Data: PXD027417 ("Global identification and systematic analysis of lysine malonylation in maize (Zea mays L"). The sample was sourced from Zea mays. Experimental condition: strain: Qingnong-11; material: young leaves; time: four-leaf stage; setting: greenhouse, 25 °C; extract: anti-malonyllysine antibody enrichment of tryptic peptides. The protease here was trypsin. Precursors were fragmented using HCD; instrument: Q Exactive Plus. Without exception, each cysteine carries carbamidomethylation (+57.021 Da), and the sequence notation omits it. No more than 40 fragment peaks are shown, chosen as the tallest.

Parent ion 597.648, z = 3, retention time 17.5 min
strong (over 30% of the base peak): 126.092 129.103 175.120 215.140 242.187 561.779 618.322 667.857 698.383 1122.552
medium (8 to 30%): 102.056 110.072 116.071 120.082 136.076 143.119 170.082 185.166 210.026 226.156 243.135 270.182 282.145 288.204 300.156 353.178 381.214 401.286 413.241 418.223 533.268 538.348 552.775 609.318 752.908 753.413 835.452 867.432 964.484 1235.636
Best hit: LEK[Malonyl]VLGTEHCHILR (prob. 99%)
Measured neutral mass: 1789.922 Da | Order not shown by the fragments: L1-E2
Peak annotations: y1 (175.12); y2 (288.20); y3 (401.29); y4 (538.35); y5 (698.38); y6++ (418.22); y7 (964.48); y8++ (533.27); y9 (1122.55); y9++ (561.78); y10 (1235.64); y10++ (618.32); y11++ (667.86); b2 (243.14); y9-H2O++ (552.78); y10-H2O++ (609.32); a2 (215.14); int. VLG (270.18); imm(E) (102.06); imm(H) (110.07)